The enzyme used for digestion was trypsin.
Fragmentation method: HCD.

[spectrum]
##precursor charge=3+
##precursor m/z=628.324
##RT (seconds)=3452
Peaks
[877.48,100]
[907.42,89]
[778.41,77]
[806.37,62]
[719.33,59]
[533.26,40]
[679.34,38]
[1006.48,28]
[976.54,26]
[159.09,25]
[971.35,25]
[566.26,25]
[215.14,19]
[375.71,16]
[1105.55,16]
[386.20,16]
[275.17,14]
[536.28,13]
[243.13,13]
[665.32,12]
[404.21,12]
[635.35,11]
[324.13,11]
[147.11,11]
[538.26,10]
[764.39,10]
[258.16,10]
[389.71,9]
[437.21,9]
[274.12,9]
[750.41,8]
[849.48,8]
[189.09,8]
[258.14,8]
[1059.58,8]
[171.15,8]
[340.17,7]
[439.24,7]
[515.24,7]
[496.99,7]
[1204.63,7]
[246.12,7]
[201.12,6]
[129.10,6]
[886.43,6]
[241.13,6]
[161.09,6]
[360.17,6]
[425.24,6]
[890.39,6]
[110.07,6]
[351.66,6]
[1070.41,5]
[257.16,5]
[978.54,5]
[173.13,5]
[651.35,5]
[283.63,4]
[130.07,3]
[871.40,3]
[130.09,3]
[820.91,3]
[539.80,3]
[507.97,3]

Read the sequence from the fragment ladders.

The precursor m/z of 628.324 at charge 3+ translates to a neutral mass of 1881.950 Da.

With water plus a proton (19.018) as the starting point, the y ladder from the C-terminus reads:
y1 147.11: +128.09 = K
y2 275.17: +128.06 = Q
y3 404.21: +129.04 = E
y4 533.26: +129.05 = E
y5 719.33: +186.07 = W
y6 806.37: +87.04 = S
y7 907.42: +101.05 = T
y8 1006.48: +99.06 = V
y9 1105.55: +99.07 = V
y10 1204.63: +99.08 = V
The gap from the last y ion to the whole peptide (MH+) is 678.33, which corresponds to a gap, left open

b series, N-terminal residue first, counted from a proton (1.007):
b2 243.13: +242.12 = maybe E + L/I, or K + N; order not shown
b? 566.26: +323.13 = maybe H + W; order not shown
b? 679.34: +113.08 = L/I
b? 778.41: +99.07 = V
b? 877.48: +99.07 = V
b? 976.54: +99.06 = V

What the steps support is (242.12 Da)(323.13 Da)LVVVTSWEEQK; they leave the rest open. L stands for leucine or isoleucine, which have the same mass.

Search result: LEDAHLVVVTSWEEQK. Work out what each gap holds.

LE accounts for the 242.12 gap (calc. 242.127).
DAH accounts for the 323.13 gap (calc. 323.123).
Whole peptide: calculated 1881.947 Da, measured 1881.950.

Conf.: 99%
Peak annotations:
110.07,immonium H
129.10,y(1)-H2O
130.09,y(1)-NH3
147.11,y(1)
159.09,immonium W
161.09,int. TS-CO
173.13,int. VT-CO
189.09,int. TS
201.12,int. VT
215.14,a(2)
243.13,b(2)
246.12,int. SW-CO
257.16,y(2)-H2O
258.14,y(2)-NH3
274.12,int. SW
275.17,y(2)
283.63,b(5)^2
324.13,int. DAH
340.17,b(6)^2
351.66,y(5)-NH3^2
360.17,y(5)^2
386.20,y(3)-H2O
389.71,b(7)^2
404.21,y(3)
437.21,int. DAHL
439.24,b(8)^2
515.24,y(4)-H2O
533.26,y(4)
538.26,a(5)
566.26,b(5)
651.35,a(6)
679.34,b(6)
719.33,y(5)
750.41,a(7)
778.41,b(7)
806.37,y(6)
820.91,y(14)^2
849.48,a(8)
877.48,b(8)
890.39,y(7)-NH3
907.42,y(7)
976.54,b(9)
1006.48,y(8)
1059.58,b(10)-H2O
1105.55,y(9)
1204.63,y(10)